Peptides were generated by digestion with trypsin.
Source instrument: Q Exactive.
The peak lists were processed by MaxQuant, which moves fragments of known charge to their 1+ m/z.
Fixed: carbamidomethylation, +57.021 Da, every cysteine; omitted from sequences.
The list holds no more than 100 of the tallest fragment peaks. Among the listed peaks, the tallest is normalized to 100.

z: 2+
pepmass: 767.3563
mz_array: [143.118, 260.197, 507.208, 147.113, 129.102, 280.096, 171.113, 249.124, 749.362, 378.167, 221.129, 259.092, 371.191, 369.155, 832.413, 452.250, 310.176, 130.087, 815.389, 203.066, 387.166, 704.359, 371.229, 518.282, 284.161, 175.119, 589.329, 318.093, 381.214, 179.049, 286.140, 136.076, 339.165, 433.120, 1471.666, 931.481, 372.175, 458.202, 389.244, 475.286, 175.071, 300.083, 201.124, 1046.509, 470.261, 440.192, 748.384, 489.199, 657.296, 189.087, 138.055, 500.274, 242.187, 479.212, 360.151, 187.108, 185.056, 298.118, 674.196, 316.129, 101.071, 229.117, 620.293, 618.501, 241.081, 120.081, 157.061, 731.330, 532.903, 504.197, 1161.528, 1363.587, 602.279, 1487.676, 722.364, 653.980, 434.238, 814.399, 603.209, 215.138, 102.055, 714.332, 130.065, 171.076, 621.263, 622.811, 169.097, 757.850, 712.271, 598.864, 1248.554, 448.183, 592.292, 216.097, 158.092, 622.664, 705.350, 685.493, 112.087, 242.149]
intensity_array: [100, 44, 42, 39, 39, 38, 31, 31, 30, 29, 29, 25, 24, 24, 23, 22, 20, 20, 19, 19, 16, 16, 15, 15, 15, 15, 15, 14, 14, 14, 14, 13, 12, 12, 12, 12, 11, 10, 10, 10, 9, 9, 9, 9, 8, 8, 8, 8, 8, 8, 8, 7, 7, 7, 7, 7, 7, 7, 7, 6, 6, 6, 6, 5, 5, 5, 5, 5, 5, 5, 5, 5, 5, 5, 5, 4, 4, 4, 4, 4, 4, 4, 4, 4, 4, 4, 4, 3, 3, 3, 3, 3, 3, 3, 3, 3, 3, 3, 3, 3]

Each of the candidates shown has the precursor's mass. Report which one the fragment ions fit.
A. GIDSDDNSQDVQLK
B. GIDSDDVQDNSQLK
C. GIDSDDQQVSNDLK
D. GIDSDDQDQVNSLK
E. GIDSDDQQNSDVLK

(B)
Matched b and y ion counts: 9 for A, 13 for B, 9 for C, 9 for D and 9 for E.

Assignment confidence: secure, 99%
Marked peaks: 143.118 -> a2, 260.197 -> y2, 147.113 -> y1, 129.102 -> y1-H2O, 171.113 -> b2, 832.413 -> y7, 130.087 -> y1-NH3, 815.389 -> y7-NH3, 704.359 -> y6, 371.229 -> y3-NH3, 589.329 -> y5, 318.093 -> int. DSD, 286.140 -> b3, 433.120 -> int. DSDD, 931.481 -> y8, 475.286 -> y4, 300.083 -> int. DSD-H2O, 1046.509 -> y9, 242.187 -> y2-H2O, 101.071 -> immonium Q, 1161.528 -> y10, 1363.587 -> y12, 814.399 -> y7-H2O, 1248.554 -> y11